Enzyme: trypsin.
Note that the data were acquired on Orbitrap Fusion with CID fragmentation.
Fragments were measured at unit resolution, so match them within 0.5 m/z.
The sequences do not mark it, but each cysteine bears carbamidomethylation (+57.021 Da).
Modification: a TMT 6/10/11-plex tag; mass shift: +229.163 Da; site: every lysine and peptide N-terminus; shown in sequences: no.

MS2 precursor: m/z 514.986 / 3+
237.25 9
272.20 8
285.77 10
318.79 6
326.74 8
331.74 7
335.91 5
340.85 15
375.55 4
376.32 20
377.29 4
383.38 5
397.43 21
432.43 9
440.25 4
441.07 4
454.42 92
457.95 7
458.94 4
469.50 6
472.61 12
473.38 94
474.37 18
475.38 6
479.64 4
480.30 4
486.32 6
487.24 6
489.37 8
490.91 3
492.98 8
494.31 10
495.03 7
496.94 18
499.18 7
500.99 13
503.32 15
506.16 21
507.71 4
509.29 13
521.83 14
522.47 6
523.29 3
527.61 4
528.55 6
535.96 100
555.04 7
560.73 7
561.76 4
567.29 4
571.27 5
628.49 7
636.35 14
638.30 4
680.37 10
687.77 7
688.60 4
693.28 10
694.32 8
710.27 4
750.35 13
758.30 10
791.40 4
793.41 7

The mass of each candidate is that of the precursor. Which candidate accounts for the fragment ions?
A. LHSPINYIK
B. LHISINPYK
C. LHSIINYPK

(C)

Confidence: confident
Identified fragments:
- y1, 376.32
- y2, 473.38
- y2^2, 237.25
- y3, 636.35
- y4, 750.35
- y5^2, 432.43
- b2, 480.30
- b3, 567.29
- b4, 680.37
- b4^2, 340.85
- b5, 793.41
- b5^2, 397.43
- b6^2, 454.42
- b7^2, 535.96
- prec-H2O^3, 509.29
- y1 13C, 377.29
- y2 13C, 474.37